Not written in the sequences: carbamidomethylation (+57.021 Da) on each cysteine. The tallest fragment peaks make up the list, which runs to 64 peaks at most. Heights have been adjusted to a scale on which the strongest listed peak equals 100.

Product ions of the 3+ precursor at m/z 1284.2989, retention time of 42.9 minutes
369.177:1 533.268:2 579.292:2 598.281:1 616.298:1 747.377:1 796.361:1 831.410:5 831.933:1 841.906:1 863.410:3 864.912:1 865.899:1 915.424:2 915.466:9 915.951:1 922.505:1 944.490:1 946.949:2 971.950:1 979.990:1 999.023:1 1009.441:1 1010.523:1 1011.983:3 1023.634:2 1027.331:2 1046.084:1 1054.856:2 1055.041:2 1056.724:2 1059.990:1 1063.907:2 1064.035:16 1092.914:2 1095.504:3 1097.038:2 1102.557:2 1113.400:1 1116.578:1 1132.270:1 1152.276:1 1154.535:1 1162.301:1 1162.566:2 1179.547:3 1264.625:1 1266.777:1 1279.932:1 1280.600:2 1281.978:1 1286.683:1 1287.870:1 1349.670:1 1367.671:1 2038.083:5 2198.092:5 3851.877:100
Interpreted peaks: int. APAE at 369.177 | y11 2+ at 579.292 | y15 2+ at 747.377 | y17 2+ at 831.410 | y19 2+ at 915.466 | b18 2+ at 946.949 | y20 2+ at 979.990 | y22-H2O 2+ at 1055.041 | b20 2+ at 1059.990 | y22 2+ at 1064.035 | b21 2+ at 1095.504 | b23 2+ at 1179.547 | y29-H2O 2+ at 1367.671 | y23 at 2198.092
Proposed peptide: MFSPFAYVRPEDAAAAPAEPAPAPAPAPPSDDSLADLK
Reliability: 0.60
Lower-ranked matches: none close
Observed mass: 3849.875 Da

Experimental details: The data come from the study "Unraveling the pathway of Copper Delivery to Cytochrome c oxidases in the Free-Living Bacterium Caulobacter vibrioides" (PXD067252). The sample originates from Caulobacter vibrioides NA1000. Conditions of this sample: strain: NA1000; material: whole cells. Proteins were digested with trypsin. Acquisition was done on timsTOF Pro.